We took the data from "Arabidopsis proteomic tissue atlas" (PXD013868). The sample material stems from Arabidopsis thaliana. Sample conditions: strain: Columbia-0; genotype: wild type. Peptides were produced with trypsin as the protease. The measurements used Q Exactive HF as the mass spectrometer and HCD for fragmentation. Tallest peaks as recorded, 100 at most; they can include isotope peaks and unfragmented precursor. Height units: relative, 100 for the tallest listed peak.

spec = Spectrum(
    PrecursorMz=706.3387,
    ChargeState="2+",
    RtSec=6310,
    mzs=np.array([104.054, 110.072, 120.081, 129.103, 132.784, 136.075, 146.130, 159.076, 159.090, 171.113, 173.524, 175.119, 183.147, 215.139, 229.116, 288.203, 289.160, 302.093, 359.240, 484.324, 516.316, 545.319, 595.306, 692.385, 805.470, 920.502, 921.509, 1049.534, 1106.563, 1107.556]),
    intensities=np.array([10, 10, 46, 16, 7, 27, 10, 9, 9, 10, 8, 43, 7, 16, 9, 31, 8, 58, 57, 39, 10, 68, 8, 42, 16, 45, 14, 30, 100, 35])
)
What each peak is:
175.119: y1
288.203: y2
359.240: y3
545.319: y4
692.385: y5
805.470: y6
920.502: y7
1049.534: y8
1106.563: y9
229.116: internal-DL
104.054: Imm-M
120.081: Imm-F
159.090: Imm-W
921.509: y7 isotope
Sequences that fit: {"SSMGEDLFWALR": "uncertain, 60%", "ASM[Oxidation]GEDLFWAIR": "outside chance, 30%"}
Another sequence also explains some of the peaks.
Observed mass: 1410.663 Da